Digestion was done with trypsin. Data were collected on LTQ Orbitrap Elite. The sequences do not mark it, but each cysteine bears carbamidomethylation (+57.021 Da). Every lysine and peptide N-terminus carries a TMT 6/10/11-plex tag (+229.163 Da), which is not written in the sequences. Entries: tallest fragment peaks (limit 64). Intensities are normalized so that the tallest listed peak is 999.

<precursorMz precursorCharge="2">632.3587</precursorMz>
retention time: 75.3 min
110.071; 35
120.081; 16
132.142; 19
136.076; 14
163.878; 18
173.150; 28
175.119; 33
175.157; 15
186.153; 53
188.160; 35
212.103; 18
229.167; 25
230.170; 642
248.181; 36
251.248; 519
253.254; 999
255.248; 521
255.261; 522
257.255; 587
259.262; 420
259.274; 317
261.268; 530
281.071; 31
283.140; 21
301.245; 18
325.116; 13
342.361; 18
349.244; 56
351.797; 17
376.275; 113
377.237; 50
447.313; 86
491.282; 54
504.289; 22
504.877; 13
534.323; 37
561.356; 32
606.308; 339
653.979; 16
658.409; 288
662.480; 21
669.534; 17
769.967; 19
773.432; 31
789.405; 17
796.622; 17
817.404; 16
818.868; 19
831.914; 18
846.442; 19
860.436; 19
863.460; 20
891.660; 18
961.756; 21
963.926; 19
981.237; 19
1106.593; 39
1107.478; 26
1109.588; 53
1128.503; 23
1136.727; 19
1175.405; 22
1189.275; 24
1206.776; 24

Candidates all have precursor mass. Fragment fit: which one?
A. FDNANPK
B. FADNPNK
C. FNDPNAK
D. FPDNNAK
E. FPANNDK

Option C.

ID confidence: 99%
Peak labels:
| m/z | ion |
|---|---|
| 120.08 | F immonium |
| 230.17 | cleaved tag |
| 349.24 | a1 |
| 376.28 | y1 |
| 377.24 | b1 |
| 447.31 | y2 |
| 491.28 | b2 |
| 561.36 | y3 |
| 606.31 | b3 |
| 658.41 | y4 |
| 773.43 | y5 |
| 789.41 | a5 |
| 817.40 | b5 |